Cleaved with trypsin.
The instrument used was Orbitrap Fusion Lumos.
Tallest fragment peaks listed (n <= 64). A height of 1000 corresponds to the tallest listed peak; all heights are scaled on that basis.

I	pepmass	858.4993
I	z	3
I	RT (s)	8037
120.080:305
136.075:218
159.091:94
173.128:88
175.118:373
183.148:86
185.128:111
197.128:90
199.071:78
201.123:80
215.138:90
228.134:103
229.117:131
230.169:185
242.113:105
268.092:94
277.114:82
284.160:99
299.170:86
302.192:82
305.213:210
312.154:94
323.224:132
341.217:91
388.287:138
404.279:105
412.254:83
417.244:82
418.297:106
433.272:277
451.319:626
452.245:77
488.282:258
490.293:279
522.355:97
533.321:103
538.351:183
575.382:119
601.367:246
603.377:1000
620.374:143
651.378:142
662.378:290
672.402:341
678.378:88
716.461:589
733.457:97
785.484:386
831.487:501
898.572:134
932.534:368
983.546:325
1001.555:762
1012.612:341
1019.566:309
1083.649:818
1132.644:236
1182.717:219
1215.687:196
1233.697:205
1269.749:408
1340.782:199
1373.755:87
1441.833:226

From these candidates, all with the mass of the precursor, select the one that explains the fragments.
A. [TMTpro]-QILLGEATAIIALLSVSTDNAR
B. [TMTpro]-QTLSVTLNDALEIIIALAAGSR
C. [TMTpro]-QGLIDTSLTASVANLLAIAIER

C
b and y ions matched: 2 for A, 2 for B and 22 for C.

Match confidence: 0.99
Marked peaks:
603.377: b3
1083.649: y10
1001.555: b7-H2O
716.461: b4
831.487: b5
1269.749: y12
785.484: y7
175.118: y1
932.534: b6
672.402: y6
1012.612: y9
1019.566: b7
662.378: y13-NH3 2+
490.293: b2
433.272: b1
488.282: y4
601.367: y5
1132.644: b8
1441.833: y14
1182.717: y11
305.213: intact tag
1233.697: b9
1340.782: y13
1215.687: b9-H2O
898.572: y8
229.117: internal ID
575.382: a3
185.128: internal LA
533.321: y10-H2O 2+
228.134: internal NL
341.217: internal NLL
197.128: internal LT-H2O
215.138: internal LT
173.128: internal SL-CO
1373.755: b11-H2O
299.170: internal ANL
412.254: internal ANLL
417.244: y3
201.123: internal SL